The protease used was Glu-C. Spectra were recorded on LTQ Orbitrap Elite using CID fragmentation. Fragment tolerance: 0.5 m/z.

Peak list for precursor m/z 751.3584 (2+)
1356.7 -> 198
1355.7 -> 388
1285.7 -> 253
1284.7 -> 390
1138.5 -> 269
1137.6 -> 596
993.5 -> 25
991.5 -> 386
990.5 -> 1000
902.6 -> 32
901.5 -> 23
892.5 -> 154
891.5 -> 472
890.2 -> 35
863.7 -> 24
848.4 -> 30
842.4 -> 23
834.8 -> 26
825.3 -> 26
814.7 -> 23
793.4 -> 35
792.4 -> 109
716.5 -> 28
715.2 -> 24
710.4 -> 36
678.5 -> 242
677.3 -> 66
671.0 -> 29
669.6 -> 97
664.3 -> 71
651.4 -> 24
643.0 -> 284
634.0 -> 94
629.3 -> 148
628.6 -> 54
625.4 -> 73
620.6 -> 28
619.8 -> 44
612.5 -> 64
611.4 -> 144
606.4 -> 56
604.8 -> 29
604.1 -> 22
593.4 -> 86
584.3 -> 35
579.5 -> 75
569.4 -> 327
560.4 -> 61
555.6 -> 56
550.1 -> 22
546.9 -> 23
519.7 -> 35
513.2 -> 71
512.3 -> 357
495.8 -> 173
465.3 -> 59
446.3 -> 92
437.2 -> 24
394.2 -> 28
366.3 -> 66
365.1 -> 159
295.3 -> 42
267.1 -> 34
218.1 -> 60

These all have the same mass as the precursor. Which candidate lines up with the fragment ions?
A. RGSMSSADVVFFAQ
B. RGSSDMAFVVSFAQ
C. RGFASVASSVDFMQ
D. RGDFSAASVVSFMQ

A, sequence RGSMSSADVVFFAQ.

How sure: 0.99
Peak identities: 218.1 is y2, 365.1 is y3, 446.3 is b9^2, 495.8 is b10^2, 512.3 is y4, 513.2 is y4 iso1, 569.4 is b11^2, 593.4 is y5-H2O, 606.4 is b6, 611.4 is y5, 612.5 is y5 iso1, 634.0 is b12-H2O^2, 643.0 is b12^2, 677.3 is b7, 678.5 is b13^2, 710.4 is y6, 792.4 is b8, 793.4 is b8 iso1, 891.5 is b9, 892.5 is b9 iso1, 990.5 is b10, 991.5 is b10 iso1, 1137.6 is b11, 1138.5 is b11 iso1, 1284.7 is b12, 1285.7 is b12 iso1, 1355.7 is b13, 1356.7 is b13 iso1